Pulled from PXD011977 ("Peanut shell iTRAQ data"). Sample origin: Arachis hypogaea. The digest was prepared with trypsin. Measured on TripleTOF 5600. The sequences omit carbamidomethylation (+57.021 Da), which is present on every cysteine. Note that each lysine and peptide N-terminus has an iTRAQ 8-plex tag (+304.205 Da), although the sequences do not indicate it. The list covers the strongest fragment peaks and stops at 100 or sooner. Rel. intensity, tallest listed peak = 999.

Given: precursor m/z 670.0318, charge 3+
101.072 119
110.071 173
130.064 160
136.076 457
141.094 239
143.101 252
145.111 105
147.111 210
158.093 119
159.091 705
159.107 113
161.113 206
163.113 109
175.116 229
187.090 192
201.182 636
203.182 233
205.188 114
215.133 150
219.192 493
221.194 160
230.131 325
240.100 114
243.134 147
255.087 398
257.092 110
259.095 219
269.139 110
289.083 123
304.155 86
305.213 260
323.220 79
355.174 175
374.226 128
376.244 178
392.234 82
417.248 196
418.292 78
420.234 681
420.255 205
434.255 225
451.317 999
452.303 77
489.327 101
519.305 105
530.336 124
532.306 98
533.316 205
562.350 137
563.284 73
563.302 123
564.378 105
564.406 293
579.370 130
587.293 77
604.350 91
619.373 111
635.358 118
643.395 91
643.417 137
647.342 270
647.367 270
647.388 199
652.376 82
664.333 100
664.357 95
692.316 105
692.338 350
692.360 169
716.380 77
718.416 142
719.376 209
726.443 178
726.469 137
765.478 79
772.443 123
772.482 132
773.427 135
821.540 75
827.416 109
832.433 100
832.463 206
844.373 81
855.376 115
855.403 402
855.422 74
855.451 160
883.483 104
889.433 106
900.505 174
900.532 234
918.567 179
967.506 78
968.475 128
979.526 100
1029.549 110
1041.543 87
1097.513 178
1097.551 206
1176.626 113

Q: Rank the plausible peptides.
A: DINANFEQELLIER 90%

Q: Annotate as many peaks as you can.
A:
* 175.12 = y1 +R
* 417.25 = y3 +IE
* 530.34 = y4 +L
* 643.42 = y5 +L
* 772.44 = y6 +E
* 900.51 = y7 +Q
* 1029.55 = y8 +E
* 1176.63 = y9 +F
* 420.23 = b1 +D
* 533.32 = b2 +I
* 647.37 = b3 +N
* 718.42 = b4 +A
* 832.43 = b5 +N
* 979.53 = b6 +F
* 158.09 = y1-NH3
* 883.48 = y7-NH3
* 619.37 = a3
* 664.36 = prec-NH3+++
* 101.07 = Q immonium
* 305.21 = whole tag

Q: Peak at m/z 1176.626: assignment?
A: The peak at m/z 1176.626 is y9: the last 9 residues (FEQELLIER), charge 1+.

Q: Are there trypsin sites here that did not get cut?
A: Missed sites: 0.